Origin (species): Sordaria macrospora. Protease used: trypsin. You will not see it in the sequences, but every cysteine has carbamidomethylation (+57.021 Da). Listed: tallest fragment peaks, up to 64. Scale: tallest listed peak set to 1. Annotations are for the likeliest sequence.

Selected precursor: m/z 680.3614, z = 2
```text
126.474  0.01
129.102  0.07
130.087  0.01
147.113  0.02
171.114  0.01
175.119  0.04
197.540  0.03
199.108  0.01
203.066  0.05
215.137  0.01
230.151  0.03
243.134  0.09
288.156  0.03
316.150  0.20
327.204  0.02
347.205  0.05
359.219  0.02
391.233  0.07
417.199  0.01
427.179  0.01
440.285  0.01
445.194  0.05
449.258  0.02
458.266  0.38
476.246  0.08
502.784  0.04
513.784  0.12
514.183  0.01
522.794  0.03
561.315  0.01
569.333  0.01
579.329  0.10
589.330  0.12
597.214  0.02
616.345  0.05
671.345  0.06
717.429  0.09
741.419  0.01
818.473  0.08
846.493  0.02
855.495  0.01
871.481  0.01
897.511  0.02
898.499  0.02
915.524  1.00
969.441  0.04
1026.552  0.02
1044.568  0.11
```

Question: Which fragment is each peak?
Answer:
m/z 171.11: int PT-CO
m/z 175.12: y1
m/z 199.11: int PT
m/z 203.07: b2
m/z 215.14: int LE-CO
m/z 230.15: int TK
m/z 243.13: int LE
m/z 288.16: a3
m/z 316.15: b3
m/z 327.20: int PTK
m/z 347.21: y3
m/z 359.22: y6++
m/z 417.20: a4
m/z 427.18: b4-H2O
m/z 440.29: int PTKI
m/z 445.19: b4
m/z 449.26: y8-H2O++
m/z 458.27: y8++
m/z 476.25: y4
m/z 513.78: y9-H2O++
m/z 522.79: y9++
m/z 569.33: int PTKIE
m/z 579.33: y10++
m/z 589.33: y5
m/z 671.35: parent-H2O++
m/z 717.43: y6
m/z 818.47: y7
m/z 897.51: y8-H2O
m/z 898.50: y8-NH3
m/z 915.52: y8
m/z 1026.55: y9-H2O
m/z 1044.57: y9

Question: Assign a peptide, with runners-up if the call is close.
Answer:
1) SDLEPTKIETAR (very strong, 99%)